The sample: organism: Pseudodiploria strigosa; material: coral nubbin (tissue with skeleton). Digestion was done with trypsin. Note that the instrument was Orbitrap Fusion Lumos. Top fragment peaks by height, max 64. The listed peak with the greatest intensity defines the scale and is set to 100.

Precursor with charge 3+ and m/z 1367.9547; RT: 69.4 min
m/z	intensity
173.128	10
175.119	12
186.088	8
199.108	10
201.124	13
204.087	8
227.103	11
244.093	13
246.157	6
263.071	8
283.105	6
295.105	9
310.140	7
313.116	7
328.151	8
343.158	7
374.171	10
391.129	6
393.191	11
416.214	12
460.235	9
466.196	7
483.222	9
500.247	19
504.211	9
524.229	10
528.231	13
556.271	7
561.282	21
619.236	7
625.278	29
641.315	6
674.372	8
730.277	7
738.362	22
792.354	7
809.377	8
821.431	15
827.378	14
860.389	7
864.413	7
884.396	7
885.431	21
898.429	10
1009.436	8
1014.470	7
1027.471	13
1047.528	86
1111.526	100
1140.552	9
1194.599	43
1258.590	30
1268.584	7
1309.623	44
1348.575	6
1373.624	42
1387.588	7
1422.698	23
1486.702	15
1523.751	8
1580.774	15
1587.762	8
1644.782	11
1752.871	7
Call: SLGQNPTEAELQDM(+15.99)INEVDADGNGTIDFPEFLTMM(+15.99)AR
Confidence: 0.90
Next best: SLGQNPTEAELQDM(+15.99)INEVDADGNGTIDFPEFLTM(+15.99)MAR [0.05]
Localization is not certain.
Precursor mass error: +3.3 ppm; Intensity explained: 86%; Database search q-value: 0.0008; Observed mass: 4100.842 Da; Order taken from the database: S1-L2, G3-N5, P6-E8, Q12-N23
Assignments (top candidate): 175.119 [y1], 246.157 [y2], 393.191 [y3], 524.229 [y4], 625.278 [y5], 738.362 [y6], 885.431 [y7], 1014.470 [y8], 1111.526 [y9], 556.271 [y9^2], 1258.590 [y10], 1373.624 [y11], 1486.702 [y12], 1587.762 [y13], 1644.782 [y14], 201.124 [b2], 500.247 [b5], 827.378 [b8], 898.429 [b9], 1027.471 [b10], 1140.552 [b11], 460.235 [y4-64], 561.282 [y5-64], 821.431 [y7-64], 1047.528 [y9-64], 1194.599 [y10-64], 1309.623 [y11-64], 1422.698 [y12-64], 1523.751 [y13-64], 1580.774 [y14-64], 483.222 [b5-17], 809.377 [b8-18], 173.128 [a2], 186.088 [internal GQ], 199.108 [internal PT], 227.103 [internal PE], 244.093 [internal QD], 263.071 [internal DM(+15.99)], 310.140 [internal PTE-18], 328.151 [internal PTE], 343.158 [internal NEV], 374.171 [internal FPE], 391.129 [internal QDM(+15.99)], 504.211 [internal LQDM(+15.99)], 528.231 [internal PTEAE], 641.315 [internal PTEAEL]